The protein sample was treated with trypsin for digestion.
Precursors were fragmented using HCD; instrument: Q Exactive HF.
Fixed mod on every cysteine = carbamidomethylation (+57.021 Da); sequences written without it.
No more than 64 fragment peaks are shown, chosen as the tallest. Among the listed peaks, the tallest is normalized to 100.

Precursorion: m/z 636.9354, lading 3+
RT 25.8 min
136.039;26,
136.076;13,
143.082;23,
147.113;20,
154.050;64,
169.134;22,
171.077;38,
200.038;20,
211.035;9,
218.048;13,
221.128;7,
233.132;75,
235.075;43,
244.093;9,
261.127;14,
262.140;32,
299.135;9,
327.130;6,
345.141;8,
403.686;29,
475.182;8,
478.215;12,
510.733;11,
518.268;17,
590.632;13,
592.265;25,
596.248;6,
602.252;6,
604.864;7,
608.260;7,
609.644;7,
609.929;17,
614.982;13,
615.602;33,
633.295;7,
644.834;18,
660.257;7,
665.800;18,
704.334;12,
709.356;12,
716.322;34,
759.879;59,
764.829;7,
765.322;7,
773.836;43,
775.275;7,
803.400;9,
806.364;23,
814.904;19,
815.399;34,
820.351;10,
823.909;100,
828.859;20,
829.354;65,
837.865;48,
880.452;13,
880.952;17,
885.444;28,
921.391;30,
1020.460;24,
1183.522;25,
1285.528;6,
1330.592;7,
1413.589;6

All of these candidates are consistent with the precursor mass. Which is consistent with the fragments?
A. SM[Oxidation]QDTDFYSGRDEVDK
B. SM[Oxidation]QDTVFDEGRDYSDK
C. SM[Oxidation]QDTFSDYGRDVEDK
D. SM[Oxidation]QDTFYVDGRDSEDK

It's D: SM[Oxidation]QDTFYVDGRDSEDK.

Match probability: 0.99
Explained peaks: immonium Y (136.08), y1 (147.11), b2-CH4SO (171.08), b2 (235.08), y2 (262.14), b3-CH4SO (299.14), int(QDT-H2O) (327.13), int(QDT) (345.14), y7(2+) (403.69), y4 (478.22), y9(2+) (510.73), y10(2+) (592.27), precursor-CH4SO(3+) (615.60), y11(2+) (665.80), y12(2+) (716.32), y13-H2O(2+) (764.83), y13-NH3(2+) (765.32), y13(2+) (773.84), y7 (806.36), y14-H2O(2+) (828.86), y14-NH3(2+) (829.35), y14(2+) (837.87), y8 (921.39), y9 (1020.46), y10 (1183.52), y11 (1330.59)
Likely co-fragmented peptide: M[Oxidation]IQTESRLEVADNTGAR (3+, m/z 636.31): b2 (261.13), y5 (518.27), y6 (633.30), y7 (704.33), y8 (803.40)